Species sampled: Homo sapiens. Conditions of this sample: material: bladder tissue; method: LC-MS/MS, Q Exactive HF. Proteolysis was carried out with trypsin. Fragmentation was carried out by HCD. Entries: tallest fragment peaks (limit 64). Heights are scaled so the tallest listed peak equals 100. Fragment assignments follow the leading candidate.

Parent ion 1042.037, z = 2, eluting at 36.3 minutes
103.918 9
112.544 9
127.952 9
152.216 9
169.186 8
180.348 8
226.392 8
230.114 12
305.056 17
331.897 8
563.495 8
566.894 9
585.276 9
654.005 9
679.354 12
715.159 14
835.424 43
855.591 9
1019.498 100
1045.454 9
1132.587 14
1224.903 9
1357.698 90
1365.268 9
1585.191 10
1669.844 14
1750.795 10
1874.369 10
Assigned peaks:
y(5)+: 585.276
y(7)+: 835.424
y(9)+: 1019.498
y(10)+: 1132.587
y(12)+: 1357.698
y(12)++: 679.354
y(15)+: 1669.844
internal TQ: 230.114
Putative peptide: IATQPTNPQLPSHISEHGR, 0.90
Elemental formula: C89H143N29O29 | Monoisotopic mass: 2082.0606 Da | Backbone bonds with an ion: 6 of 18 | Protein: Mitogen-activated protein kinase kinase kinase 3 (MAP3K3, Q99759) | Location: 579-597 | Protein's organism: Homo sapiens | Observed mass: 2082.059 Da | Residues the ladder does not order: I1-Q4, P5-N7, P8-Q9, P11-S12, H13-I14, S15-R19